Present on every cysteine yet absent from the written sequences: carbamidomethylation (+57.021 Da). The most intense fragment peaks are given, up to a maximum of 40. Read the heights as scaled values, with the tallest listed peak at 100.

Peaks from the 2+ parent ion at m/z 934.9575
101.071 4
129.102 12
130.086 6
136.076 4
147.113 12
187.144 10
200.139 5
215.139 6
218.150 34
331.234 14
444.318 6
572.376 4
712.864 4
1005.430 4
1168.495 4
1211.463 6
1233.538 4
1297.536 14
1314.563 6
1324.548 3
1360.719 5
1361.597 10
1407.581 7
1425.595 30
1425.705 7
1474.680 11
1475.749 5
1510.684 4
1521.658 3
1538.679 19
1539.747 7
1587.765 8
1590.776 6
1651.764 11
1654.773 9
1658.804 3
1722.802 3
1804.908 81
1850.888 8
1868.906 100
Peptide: TLN(deam)DM(ox)RQEYEQLIAK
Probability correct: 80%
Could also be: TLNDM(ox)RQ(deam)EYEQLIAK [5%]
Too few site-determining ions to place the modification firmly.
Source protein: Keratin, type I cytoskeletal 9 (KRT9, P35527); Position in protein: 322-336
Peak identities, taking the likeliest candidate:
imm(Q): 101.071
y1-H2O: 129.102
y1-NH3: 130.086
imm(Y): 136.076
y1: 147.113
a2: 187.144
y2-H2O: 200.139
b2: 215.139
y2: 218.150
y3: 331.234
y4: 444.318
y5: 572.376
y11 2+: 712.864
b8: 1005.430
b9: 1168.495
b10-CH4SO: 1233.538
b10: 1297.536
y11-CH4SO: 1360.719
b11-CH4SO: 1361.597
b11-H2O: 1407.581
b11: 1425.595
b12-CH4SO: 1474.680
y12-CH4SO: 1475.749
a12: 1510.684
b12-NH3: 1521.658
b12: 1538.679
y12: 1539.747
b13-CH4SO: 1587.765
y13-CH4SO: 1590.776
b13: 1651.764
y13: 1654.773
b14-CH4SO: 1658.804
b14: 1722.802
precursor: 1868.906

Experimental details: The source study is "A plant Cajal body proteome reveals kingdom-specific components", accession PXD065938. Sampled organism(s): Nicotiana benthamiana. Sample conditions: material: leaf; extract: streptavidin-enriched biotinylated proteins; treatment: biotin labelling; method: Q Exactive HF, top7; pooled peak list. The digest was prepared with trypsin. Charge deconvolution was applied to those fragments whose charge was readable.